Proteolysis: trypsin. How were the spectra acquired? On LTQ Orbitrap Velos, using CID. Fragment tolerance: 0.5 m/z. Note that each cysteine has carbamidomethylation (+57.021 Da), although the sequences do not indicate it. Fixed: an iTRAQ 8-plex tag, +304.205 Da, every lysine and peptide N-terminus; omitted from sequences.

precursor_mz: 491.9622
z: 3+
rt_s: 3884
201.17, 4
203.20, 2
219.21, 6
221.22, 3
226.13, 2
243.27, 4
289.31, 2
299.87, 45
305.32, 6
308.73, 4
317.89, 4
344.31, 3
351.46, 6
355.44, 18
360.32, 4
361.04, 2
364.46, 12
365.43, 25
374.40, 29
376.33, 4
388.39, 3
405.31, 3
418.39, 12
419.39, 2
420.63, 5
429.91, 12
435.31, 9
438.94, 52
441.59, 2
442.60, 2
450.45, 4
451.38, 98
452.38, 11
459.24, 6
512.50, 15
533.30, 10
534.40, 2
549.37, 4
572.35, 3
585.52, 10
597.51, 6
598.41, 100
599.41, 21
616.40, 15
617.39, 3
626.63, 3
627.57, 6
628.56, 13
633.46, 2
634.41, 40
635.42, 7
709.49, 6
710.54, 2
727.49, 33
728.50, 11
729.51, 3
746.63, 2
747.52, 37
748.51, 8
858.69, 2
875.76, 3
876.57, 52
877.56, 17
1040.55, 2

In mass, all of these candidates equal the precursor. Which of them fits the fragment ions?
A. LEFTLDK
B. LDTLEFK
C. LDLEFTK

B, namely LDTLEFK. The matched b and y ions number 3 for A, 12 for B and 4 for C.

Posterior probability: 99%
Peak labels:
| m/z | ion |
|---|---|
| 299.87 | y2 2+ |
| 364.46 | y3 2+ |
| 365.43 | b4-H2O 2+ |
| 374.40 | b4 2+ |
| 418.39 | b1 |
| 419.39 | b1 13C |
| 429.91 | b5-H2O 2+ |
| 438.94 | b5 2+ |
| 451.38 | y1 |
| 452.38 | y1 13C |
| 512.50 | b6 2+ |
| 533.30 | b2 |
| 534.40 | b2 13C |
| 598.41 | y2 |
| 599.41 | y2 13C |
| 616.40 | b3-H2O |
| 617.39 | b3-H2O 13C |
| 634.41 | b3 |
| 635.42 | b3 13C |
| 709.49 | y3-H2O |
| 727.49 | y3 |
| 728.50 | y3 13C |
| 747.52 | b4 |
| 748.51 | b4 13C |
| 876.57 | b5 |
| 877.56 | b5 13C |